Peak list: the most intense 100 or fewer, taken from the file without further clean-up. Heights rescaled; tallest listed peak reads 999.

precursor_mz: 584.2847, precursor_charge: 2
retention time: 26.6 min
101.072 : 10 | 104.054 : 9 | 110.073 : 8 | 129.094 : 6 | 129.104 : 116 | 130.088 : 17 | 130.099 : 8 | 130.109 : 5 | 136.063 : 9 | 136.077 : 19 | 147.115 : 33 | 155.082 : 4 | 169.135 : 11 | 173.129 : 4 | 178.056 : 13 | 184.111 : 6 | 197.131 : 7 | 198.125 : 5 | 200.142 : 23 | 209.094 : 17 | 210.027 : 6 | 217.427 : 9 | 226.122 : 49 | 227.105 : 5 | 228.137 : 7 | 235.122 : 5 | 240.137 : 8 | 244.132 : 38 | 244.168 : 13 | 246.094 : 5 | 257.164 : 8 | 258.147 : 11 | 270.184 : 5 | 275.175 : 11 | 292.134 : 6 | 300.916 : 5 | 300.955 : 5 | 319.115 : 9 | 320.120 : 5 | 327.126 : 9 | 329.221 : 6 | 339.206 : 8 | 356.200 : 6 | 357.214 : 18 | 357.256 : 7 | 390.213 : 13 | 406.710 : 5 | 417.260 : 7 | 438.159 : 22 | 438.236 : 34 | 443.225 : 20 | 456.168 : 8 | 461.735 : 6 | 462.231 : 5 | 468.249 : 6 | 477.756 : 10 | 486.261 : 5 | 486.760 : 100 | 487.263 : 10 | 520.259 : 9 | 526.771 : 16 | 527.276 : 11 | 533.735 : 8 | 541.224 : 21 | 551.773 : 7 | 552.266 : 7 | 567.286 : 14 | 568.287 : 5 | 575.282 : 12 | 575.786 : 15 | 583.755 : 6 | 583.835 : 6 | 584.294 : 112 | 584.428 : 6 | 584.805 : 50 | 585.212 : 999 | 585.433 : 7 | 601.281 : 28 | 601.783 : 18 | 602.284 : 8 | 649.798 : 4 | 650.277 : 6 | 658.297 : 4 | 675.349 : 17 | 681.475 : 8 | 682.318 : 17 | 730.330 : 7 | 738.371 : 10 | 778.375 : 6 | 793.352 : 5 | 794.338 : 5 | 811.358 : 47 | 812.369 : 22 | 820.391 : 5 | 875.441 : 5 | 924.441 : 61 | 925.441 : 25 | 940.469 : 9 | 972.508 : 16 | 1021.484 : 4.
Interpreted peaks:
* 147.12 = y1 +K
* 275.18 = y2 +Q
* 438.24 = y3 +Y
* 567.29 = y4 +E
* 682.32 = y5 +D
* 811.36 = y6 +E
* 924.44 = y7 +I
* 526.77 = y8^2 +K
* 244.13 = b2 +DK
* 357.21 = b3 +I
* 486.26 = b4 +E
* 601.28 = b5 +D
* 730.33 = b6 +E
* 129.10 = y1-H2O
* 130.09 = y1-NH3
* 257.16 = y2-H2O
* 258.15 = y2-NH3
* 793.35 = y6-H2O
* 794.34 = y6-NH3
* 226.12 = b2-H2O
* 227.11 = b2-NH3
* 339.21 = b3-H2O
* 468.25 = b4-H2O
* 235.12 = b4-NH3^2
* 329.22 = a3
* 575.28 = parent-H2O^2
* 101.07 = imm Q
* 136.08 = imm Y
* 130.11 = y1-H2O 13C
* 527.28 = y8^2 13C
* 568.29 = y4 13C
* 575.79 = parent-H2O^2 13C
* 602.28 = b5 13C
* 925.44 = y7 13C
Top hit: DKIEDEYQK
Conf.: fairly confident
Other contenders: none in contention
Mods: none
Monoisotopic mass: 1166.5455 Da
Error: +8.0 ppm
Backbone bonds with an ion: 8 of 8
Order taken from the database: none

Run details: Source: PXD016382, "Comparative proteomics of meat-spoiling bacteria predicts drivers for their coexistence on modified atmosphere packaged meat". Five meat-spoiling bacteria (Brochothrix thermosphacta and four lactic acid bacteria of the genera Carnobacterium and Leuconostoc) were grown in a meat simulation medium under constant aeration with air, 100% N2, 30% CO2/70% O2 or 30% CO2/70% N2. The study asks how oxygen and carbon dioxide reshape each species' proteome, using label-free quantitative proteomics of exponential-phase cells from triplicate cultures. Sample conditions: material: bacterial cells; medium: meat simulation medium; time: exponential growth phase. Digestion: trypsin. MS/MS on Q Exactive HF-X, fragmentation by HCD.